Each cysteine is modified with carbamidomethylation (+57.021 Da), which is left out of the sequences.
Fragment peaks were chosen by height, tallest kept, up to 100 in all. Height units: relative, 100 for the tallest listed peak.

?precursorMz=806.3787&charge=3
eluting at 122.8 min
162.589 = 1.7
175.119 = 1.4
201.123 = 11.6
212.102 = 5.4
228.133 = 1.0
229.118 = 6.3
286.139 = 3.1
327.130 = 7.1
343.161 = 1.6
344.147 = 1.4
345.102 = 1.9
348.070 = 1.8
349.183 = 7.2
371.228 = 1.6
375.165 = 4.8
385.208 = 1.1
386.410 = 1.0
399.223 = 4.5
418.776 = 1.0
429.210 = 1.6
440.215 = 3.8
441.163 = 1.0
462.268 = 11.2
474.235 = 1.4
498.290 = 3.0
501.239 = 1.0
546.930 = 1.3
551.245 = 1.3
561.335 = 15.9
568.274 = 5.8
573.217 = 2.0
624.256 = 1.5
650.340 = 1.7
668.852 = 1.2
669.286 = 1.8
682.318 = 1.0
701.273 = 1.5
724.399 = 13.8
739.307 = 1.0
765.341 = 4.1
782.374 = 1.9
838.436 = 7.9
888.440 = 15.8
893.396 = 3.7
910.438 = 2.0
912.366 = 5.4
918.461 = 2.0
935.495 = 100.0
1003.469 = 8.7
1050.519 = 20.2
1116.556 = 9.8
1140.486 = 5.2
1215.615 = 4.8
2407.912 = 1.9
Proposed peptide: DLNPDNLQGGDDLDPNYVLSSR (prob. 0.99)
Mods: none
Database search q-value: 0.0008
Precursor neutral mass: 2416.114 Da
Matched peaks:
ion	m/z
y1	175.119
y3	349.183
y4	462.268
y5	561.335
y6	724.399
y7	838.436
y8	935.495
y9	1050.519
b2	229.118
b3	343.161
b4	440.215
b6	669.286
b7	782.374
y8-NH3	918.461
b7-NH3	765.341
b8-NH3	893.396
a2	201.123
NP internal	212.102
LN internal	228.133
NPD internal	327.130
DDL internal	344.147
GGDD internal	345.102
PNY internal	375.165
PNYV internal	474.235
PDNLQ internal	568.274

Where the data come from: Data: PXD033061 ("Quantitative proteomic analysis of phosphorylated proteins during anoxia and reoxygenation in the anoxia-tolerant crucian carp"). This sample is of Carassius carassius origin. The study asks how protein phosphorylation in the brain and liver of the anoxia-tolerant crucian carp changes during anoxia and reoxygenation. Fish were kept 5 days in normoxia, 5 days in anoxia, or 5 days in anoxia followed by 1 day of reoxygenation, and phosphopeptides were quantified label-free. This deposit holds only brain runs. Sample conditions: material: brain; extract: phosphopeptides (TiO2 enrichment). The protein sample was treated with trypsin for digestion. Instrument of acquisition: Q Exactive.